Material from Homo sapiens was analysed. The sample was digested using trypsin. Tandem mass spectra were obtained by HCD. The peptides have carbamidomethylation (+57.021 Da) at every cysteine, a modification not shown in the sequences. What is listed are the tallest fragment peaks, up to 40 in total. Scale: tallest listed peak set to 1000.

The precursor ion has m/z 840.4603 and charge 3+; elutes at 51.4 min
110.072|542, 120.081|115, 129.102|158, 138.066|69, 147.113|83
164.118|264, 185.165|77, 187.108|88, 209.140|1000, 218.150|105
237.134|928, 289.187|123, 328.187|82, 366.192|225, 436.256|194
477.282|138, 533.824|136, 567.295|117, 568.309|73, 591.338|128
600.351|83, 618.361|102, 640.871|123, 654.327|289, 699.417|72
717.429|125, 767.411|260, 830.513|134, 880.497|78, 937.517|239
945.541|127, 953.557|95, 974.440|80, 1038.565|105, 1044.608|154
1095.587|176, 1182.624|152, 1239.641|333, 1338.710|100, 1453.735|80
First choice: HVFKDKVVLDVGSGTGILSMFAAK (high)
Modifications: none
Elemental formula: C115H187N29O32S
Theoretical neutral mass: 2518.3618 Da
Explained intensity: 81%
Protein match: Protein arginine N-methyltransferase 8 (PRMT8, Q9NR22)
Position in protein: 108-131
Species: Homo sapiens
Measured neutral mass: 2518.359 Da
Labelled peaks:
m/z 110.072: imm(H)
m/z 120.081: imm(F)
m/z 129.102: y1-H2O
m/z 147.113: y1
m/z 209.140: a2
m/z 218.150: y2
m/z 237.134: b2
m/z 289.187: y3
m/z 328.187: internal VLD
m/z 366.192: b3-H2O
m/z 436.256: y4
m/z 477.282: b8^2
m/z 533.824: b9^2
m/z 567.295: y5
m/z 591.338: b10^2
m/z 640.871: b11^2
m/z 654.327: y6
m/z 767.411: y7
m/z 880.497: y8
m/z 937.517: y9
m/z 953.557: b8
m/z 1038.565: y10
m/z 1095.587: y11
m/z 1182.624: y12
m/z 1239.641: y13
m/z 1338.710: y14
m/z 1453.735: y15